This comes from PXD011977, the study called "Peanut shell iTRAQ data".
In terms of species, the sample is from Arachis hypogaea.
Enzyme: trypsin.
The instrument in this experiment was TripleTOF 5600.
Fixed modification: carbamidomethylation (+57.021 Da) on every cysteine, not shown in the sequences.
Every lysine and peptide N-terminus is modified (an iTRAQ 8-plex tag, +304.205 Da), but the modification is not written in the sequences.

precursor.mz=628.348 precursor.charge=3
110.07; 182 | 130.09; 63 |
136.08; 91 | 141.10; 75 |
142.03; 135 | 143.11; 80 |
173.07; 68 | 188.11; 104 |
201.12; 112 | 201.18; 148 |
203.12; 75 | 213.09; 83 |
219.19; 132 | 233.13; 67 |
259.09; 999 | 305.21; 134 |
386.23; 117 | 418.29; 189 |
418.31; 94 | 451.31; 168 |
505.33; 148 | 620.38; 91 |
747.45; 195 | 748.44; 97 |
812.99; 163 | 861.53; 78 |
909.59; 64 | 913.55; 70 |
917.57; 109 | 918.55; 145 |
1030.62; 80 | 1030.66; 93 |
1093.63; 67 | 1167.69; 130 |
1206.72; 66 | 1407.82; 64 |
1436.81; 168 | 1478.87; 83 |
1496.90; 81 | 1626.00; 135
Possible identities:
* IIGTHSPTIPDILTT, 60%
Peaks accounted for: 418.29 [b(1) +I]; 913.55 [b(6)]; 1436.81 [b(11)]; 1093.63 [b(8)-H2O]; 1206.72 [b(9)-H2O]; 110.07 [immonium H]; 305.21 [tag ion]